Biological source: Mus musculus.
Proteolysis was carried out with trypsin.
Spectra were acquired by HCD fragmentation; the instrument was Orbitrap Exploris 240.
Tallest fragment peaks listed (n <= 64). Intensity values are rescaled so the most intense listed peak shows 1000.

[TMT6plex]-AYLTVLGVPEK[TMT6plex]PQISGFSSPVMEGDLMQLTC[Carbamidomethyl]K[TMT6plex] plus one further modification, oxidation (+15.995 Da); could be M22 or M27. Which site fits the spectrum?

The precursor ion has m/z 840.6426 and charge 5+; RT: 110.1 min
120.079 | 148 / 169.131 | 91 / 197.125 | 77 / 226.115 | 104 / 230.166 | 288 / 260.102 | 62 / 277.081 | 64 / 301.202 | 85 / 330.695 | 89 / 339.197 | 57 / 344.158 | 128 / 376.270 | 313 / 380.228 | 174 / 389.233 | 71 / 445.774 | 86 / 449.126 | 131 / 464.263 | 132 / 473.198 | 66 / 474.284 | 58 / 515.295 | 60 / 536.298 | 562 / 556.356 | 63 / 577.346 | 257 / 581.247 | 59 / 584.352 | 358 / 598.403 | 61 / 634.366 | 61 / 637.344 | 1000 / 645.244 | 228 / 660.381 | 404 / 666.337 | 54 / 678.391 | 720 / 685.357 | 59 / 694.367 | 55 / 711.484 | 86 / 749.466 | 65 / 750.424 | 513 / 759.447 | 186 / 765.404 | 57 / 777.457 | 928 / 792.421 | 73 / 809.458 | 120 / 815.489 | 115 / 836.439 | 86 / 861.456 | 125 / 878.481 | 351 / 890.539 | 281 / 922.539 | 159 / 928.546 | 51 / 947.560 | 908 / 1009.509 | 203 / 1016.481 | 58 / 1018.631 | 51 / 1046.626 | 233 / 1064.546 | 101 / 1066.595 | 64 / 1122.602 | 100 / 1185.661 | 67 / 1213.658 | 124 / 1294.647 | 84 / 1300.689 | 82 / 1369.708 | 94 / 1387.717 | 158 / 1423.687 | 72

Looking at y7 at 1122.602, y9 at 1294.647 and y10 at 1423.687, the match is with M22, not with M27. The modification lies on M22, hence [TMT6plex]-AYLTVLGVPEK[TMT6plex]PQISGFSSPVM[Oxidation]EGDLMQLTC[Carbamidomethyl]K[TMT6plex].

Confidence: 0.99
Annotated peaks:
120.079	Imm-F
169.131	VP-CO internal
197.125	VP internal
226.115	PQ internal
230.166	intact tag
260.102	MQ internal
277.081	M[Oxidation]E internal
301.202	b1
339.197	PQI internal
344.158	PVM[Oxidation] internal
376.270	y1
449.126	M[Oxidation]EGD internal
464.263	b2
473.198	PVM[Oxidation]E internal
536.298	y2
577.346	b3
584.352	PEK[TMT6plex] internal
637.344	y3
645.244	PVM[Oxidation]EGD internal
660.381	b4-H2O
678.391	b4
749.466	a5
750.424	y4
759.447	b5-H2O
777.457	b5
809.458	PEK[TMT6plex]PQ internal
815.489	b11++
861.456	y5-NH3
878.481	y5
890.539	b6
922.539	PEK[TMT6plex]PQI internal
947.560	b7
1018.631	a8
1046.626	b8
1122.602	y7
1294.647	y9
1423.687	y10